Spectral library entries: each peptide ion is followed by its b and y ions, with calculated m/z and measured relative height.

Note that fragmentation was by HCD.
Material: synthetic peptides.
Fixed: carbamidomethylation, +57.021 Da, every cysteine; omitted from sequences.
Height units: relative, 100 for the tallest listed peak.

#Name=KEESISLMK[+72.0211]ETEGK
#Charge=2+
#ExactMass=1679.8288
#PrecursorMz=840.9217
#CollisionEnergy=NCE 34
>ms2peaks
147.113=58 <y1>
204.134=53 <y2>
258.145=34 <b2>
333.177=12 <y3>
387.187=20 <b3>
434.225=55 <y4>
474.219=8 <b4>
563.267=42 <y5>
587.304=23 <b5>
763.383=45 <y6>
894.424=55 <y7>
918.460=18 <b8>
1007.508=26 <y8>
1094.540=100 <y9>
1207.624=20 <y10>
1247.619=12 <b10>
1294.656=28 <y11>
1423.698=29 <y12>
1552.741=18 <y13>
END

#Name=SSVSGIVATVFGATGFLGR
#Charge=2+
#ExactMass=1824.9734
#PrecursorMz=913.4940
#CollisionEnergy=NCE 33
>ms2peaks
175.071=6 <b2>
175.119=13 <y1>
232.140=8 <y2>
274.140=5 <b3>
418.193=9 <b5>
531.277=14 <b6>
549.314=13 <y5>
630.346=7 <b7>
650.362=13 <y6>
721.399=12 <y7>
778.421=45 <y8>
925.489=95 <y9>
1024.557=40 <y10>
1125.605=81 <y11>
1196.642=91 <y12>
1277.674=5 <b14>
1295.711=100 <y13>
1408.795=7 <y14>
1465.816=8 <y15>
1552.848=11 <y16>
END

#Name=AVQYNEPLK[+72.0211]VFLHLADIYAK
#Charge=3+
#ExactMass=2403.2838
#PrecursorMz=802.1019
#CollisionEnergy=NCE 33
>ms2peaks
147.113=34 <y1>
171.113=56 <b2>
218.150=40 <y2>
299.171=72 <b3>
381.213=33 <y3>
462.235=8 <b4>
465.756=14 <y8++>
494.297=42 <y4>
595.832=5 <y10++>
609.324=13 <y5>
645.366=8 <y11++>
680.361=23 <y6>
745.424=18 <y12++>
793.445=37 <y7>
801.966=23 <y13++>
850.493=100 <y14++>
915.014=11 <y15++>
930.504=57 <y8>
972.035=17 <y16++>
1043.588=33 <y9>
1053.567=12 <y17++>
1190.657=68 <y10>
1289.725=53 <y11>
1489.841=24 <y12>
1602.925=7 <y13>
1699.978=24 <y14>
END

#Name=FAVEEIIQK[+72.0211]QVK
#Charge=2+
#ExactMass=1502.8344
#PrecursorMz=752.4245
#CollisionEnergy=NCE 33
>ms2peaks
147.113=26 <y1>
219.113=100 <b2>
246.181=10 <y2>
318.181=24 <b3>
374.240=13 <y3>
447.224=10 <b4>
574.356=46 <y4>
576.266=12 <b5>
689.350=8 <b6>
702.414=48 <y5>
802.435=4 <b7>
815.499=77 <y6>
928.583=47 <y7>
1057.625=48 <y8>
1186.668=67 <y9>
1285.736=22 <y10>
1356.773=4 <y11>
END

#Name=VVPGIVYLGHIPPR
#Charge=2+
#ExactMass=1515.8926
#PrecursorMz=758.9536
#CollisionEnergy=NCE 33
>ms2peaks
175.119=43 <y1>
199.144=5 <b2>
272.172=8 <y2>
353.218=6 <b4>
369.224=93 <y3>
482.309=8 <y4>
526.306=10 <y9++>
582.848=7 <y10++>
611.359=12 <y11++>
619.367=11 <y5>
659.885=100 <y12++>
676.389=53 <y6>
789.473=35 <y7>
952.536=67 <y8>
1035.599=13 <b10>
1051.605=60 <y9>
1221.710=19 <y11>
1318.763=58 <y12>
END

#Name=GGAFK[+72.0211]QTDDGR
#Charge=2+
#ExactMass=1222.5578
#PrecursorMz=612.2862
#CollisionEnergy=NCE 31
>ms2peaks
175.119=86 <y1>
186.087=50 <b3>
232.140=53 <y2>
333.156=14 <b4>
347.167=12 <y3>
446.212=24 <y7++>
462.194=15 <y4>
496.720=2 <b9++>
519.746=28 <y8++>
525.230=11 <b10++>
533.272=16 <b5>
555.265=3 <y9++>
563.242=60 <y5>
661.330=13 <b6>
691.301=100 <y6>
877.405=4 <b8>
891.417=39 <y7>
1049.453=8 <b10>
1109.522=2 <y9>
END

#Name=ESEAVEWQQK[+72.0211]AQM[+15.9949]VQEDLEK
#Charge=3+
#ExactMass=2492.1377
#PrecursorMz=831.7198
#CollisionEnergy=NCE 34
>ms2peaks
147.113=64 <y1>
217.082=51 <b2>
276.155=43 <y2>
346.124=41 <b3>
389.239=41 <y3>
417.162=54 <b4>
504.266=44 <y4>
516.230=27 <b5>
633.309=72 <y5>
645.273=12 <b6>
761.368=68 <y6>
860.436=85 <y7>
1007.471=59 <y8>
1087.469=14 <b9>
1109.502=17 <b18++>
1135.530=59 <y9>
1206.567=100 <y10>
1406.683=33 <y11>
END

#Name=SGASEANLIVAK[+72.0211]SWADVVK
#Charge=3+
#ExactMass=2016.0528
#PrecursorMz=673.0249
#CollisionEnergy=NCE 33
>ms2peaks
145.061=22 <b2>
147.113=80 <y1>
173.128=76 <y3++>
216.098=31 <b3>
246.181=35 <y2>
345.250=16 <y3>
460.277=23 <y4>
531.314=45 <y5>
617.253=25 <b7>
717.393=41 <y6>
730.337=57 <b8>
793.451=16 <y14++>
804.425=100 <y7>
843.421=50 <b9>
1004.541=18 <y8>
1075.578=87 <y9>
1174.647=59 <y10>
END